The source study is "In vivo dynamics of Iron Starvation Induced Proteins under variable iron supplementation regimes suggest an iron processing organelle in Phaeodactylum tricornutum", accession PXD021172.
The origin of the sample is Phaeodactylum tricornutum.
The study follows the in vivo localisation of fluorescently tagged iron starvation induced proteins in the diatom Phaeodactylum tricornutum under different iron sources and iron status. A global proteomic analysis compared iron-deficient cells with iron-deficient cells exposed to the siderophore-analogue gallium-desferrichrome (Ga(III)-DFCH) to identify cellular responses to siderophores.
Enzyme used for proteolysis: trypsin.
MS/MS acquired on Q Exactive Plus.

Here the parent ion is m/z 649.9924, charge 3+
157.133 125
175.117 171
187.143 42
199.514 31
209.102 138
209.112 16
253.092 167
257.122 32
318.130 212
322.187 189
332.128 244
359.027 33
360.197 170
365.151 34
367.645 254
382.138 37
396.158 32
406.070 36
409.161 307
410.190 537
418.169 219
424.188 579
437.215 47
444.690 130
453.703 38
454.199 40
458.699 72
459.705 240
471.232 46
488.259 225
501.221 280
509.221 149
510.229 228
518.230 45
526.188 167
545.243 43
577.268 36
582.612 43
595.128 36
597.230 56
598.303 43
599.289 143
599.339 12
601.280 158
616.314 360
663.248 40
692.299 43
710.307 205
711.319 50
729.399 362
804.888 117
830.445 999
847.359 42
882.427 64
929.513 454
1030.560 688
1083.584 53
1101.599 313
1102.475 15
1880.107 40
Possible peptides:
* LAHDESGHATVTLQQGQR	0.99
Modified residues: none
Elemental formula: C80H130N28O29
Calculated mass: 1946.9559 Da
Mass error: -0.2 ppm
Share of listed intensity explained: 68%
Protein: Pyruvate kinase (PTTT1_LOCUS31944, A0A8J9SCH0)
Protein positions: 31-48
Order not shown by the fragments: L1-A2, E5-G7, G16-Q17
Labelled peaks:
m/z 830.445: y7
m/z 1030.560: y9
m/z 424.188: b8++
m/z 929.513: y8
m/z 729.399: y6
m/z 616.314: y5
m/z 1101.599: y10
m/z 501.221: b10-H2O++
m/z 459.705: b9++
m/z 510.229: b10++
m/z 488.259: y4
m/z 710.307: b7
m/z 322.187: b3
m/z 175.117: y1
m/z 360.197: y3
m/z 253.092: int(HD)
m/z 601.280: b12-H2O++
m/z 599.289: y5-NH3
m/z 209.102: int(AH)
m/z 157.133: a2
m/z 804.888: y15-H2O++
m/z 882.427: y16++
m/z 1083.584: y10-H2O
m/z 437.215: b4
m/z 471.232: y4-NH3
m/z 692.299: b7-H2O
m/z 847.359: b8
m/z 257.122: int(QQ)